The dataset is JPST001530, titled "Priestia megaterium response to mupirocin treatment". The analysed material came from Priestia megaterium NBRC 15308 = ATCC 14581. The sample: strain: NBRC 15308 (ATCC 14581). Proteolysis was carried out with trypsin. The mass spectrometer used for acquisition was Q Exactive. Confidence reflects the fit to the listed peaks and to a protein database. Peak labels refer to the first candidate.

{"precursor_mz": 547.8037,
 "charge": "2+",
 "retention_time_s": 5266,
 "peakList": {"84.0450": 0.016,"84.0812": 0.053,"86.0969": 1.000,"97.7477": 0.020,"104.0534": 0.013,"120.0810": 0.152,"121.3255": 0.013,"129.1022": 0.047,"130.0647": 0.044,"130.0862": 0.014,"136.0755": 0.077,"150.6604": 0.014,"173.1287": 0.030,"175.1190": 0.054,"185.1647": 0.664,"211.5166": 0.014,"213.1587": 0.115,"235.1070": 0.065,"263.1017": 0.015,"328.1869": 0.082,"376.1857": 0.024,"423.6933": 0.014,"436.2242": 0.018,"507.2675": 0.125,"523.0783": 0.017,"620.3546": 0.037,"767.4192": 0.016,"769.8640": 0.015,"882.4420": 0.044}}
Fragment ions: 175.1190 (y1+ +R), 436.2242 (y3+ +NF), 507.2675 (y4+ +A), 620.3546 (y5+ +I), 767.4192 (y6+ +F), 882.4420 (y7+ +D), 213.1587 (b2+ +VI), 328.1869 (b3+ +D), 185.1647 (a2+), 235.1070 (internal DF-CO), 263.1017 (internal DF), 376.1857 (internal IDF), 86.0969 (imm L/I), 120.0810 (imm F)
Matches:
  VIDFIANFR, 0.99
Mods: none
Theoretical neutral mass: 1093.5920 Da
Precursor error: +0.7 ppm
Explained intensity: 86%
Bonds covered: 6 of 8
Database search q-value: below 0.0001
Species: Priestia megaterium
Residues the ladder does not order: V1-I2, N7-F8